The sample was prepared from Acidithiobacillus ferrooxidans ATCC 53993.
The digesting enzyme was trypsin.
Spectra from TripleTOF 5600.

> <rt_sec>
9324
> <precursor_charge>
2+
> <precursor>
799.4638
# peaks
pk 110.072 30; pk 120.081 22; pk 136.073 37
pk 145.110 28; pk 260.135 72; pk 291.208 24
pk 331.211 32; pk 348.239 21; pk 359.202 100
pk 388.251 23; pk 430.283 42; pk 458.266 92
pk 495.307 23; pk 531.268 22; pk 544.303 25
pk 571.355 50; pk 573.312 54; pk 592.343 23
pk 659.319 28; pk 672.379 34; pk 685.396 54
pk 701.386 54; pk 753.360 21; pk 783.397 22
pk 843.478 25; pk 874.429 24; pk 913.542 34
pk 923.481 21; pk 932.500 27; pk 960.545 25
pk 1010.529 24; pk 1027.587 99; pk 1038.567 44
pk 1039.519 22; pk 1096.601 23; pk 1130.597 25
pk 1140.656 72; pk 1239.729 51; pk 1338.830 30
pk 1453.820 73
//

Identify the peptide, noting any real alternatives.
[iTRAQ4plex]-DVVINLVGILNER
Conf.: firm, 99%

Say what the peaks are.
tag ion 145.110; b1 260.135; a2 331.211; b2 359.202; a3 430.283; b3 458.266; b4 571.355; b5 685.396; y6 701.386; y8 913.542; y9 1027.587; y10 1140.656; y11 1239.729; y12 1338.830